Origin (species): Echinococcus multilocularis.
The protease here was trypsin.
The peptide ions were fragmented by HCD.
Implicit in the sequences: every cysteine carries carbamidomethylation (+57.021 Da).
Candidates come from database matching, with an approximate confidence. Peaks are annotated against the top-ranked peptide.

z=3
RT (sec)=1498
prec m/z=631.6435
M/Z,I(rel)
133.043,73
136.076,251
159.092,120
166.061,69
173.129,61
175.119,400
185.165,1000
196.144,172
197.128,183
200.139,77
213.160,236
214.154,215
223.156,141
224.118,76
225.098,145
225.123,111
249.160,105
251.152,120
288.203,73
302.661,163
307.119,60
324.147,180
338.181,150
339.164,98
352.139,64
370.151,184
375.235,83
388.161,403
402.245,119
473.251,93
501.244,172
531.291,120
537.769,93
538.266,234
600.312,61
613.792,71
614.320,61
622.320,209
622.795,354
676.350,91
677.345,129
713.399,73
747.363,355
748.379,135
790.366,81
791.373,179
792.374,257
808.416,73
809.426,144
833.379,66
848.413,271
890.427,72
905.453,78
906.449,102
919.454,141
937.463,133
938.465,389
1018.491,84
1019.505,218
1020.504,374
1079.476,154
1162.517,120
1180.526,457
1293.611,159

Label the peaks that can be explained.
175.119 y1+
288.203 y2+
402.245 y3+
531.291 y4+
747.363 y6+
848.413 y7+
919.454 y8+
1079.476 y9+
1180.526 y10+
1293.611 y11+
213.160 b2+
600.312 b5+
713.399 b6+
614.320 y5-H2O+
1162.517 y10-H2O+
185.165 a2+
338.181 SHI internal
370.151 YSH-H2O internal
388.161 YSH internal
501.244 IYSH internal
133.043 immonium C(cam)
136.076 immonium Y

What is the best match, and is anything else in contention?
VIYSHITCATDTENIR 0.99

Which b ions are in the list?
b2, b5 and b6.

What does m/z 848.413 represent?
m/z 848.413, ion y7+, the last 7 residues (TDTENIR), charge 1+.